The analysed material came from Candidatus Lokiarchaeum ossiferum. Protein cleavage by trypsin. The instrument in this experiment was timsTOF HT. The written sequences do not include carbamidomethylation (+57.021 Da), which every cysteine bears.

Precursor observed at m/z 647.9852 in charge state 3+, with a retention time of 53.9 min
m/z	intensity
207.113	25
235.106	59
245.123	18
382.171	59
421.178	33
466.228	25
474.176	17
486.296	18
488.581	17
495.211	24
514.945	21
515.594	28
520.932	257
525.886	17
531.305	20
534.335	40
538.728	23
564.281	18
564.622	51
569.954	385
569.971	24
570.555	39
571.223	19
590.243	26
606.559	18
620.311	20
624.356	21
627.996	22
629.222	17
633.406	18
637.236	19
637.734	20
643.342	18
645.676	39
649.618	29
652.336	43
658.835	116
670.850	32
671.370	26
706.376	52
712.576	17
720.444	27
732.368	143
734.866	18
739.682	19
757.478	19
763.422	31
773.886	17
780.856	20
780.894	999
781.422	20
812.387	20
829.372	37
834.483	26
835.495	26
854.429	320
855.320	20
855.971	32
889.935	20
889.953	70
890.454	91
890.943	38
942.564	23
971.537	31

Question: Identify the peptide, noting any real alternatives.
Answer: {"YAFPFSEEHNSVVLFR": "99%"}

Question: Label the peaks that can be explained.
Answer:
- 207.113: a2
- 235.106: b2
- 382.171: b3
- 520.932: y13^3+
- 534.335: y4
- 569.954: y14^3+
- 590.243: int(PFSEE)
- 633.406: y5
- 658.835: y11^2+
- 720.444: y6
- 732.368: y12^2+
- 780.894: y13^2+
- 834.483: y7
- 854.429: y14^2+
- 889.953: y15^2+
- 890.454: y15^2+ M+1
- 971.537: y8